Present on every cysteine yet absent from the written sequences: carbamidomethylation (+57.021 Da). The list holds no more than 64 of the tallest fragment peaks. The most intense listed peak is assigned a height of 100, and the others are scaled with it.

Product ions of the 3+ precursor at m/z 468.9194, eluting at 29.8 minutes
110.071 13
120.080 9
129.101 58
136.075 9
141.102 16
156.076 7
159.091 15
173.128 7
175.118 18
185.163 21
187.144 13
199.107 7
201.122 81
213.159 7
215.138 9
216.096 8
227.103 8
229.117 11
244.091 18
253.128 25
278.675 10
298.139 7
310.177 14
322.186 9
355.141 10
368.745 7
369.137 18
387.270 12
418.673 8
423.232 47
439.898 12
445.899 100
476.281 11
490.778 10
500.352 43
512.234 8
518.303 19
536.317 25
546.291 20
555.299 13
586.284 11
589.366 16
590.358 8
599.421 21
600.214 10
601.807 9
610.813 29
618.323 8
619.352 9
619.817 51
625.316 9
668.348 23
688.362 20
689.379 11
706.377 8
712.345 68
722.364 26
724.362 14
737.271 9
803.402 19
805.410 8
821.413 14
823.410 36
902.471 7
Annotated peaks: y1 175.118, y2 322.186, y3 423.232, y4 536.317, y5 619.352, y5^2+ 310.177, y6 706.377, y7 821.413, y4-H2O 518.303, y7-H2O 803.402, y8-H2O 902.471, immonium F 120.080
Plausible peptides:
#1 IKNEVDST[Dehydrated]LTFR (80%)
#2 IKNEVDS[Dehydrated]TLTFR (5%)
From protein: Succinate dehydrogenase [ubiquinone] iron-sulfur subunit, mitochondrial (SDHB, P21912) | Residues: 79-90 | Species: Homo sapiens | Precursor neutral mass: 1403.736 Da

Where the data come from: Source organism: Homo sapiens. Sample conditions: material: colon biopsy tissue; clinical group: severe ulcerative colitis; treatment: none (no infliximab history). Proteolysis: trypsin. Instrument: Orbitrap Exploris 480, HCD.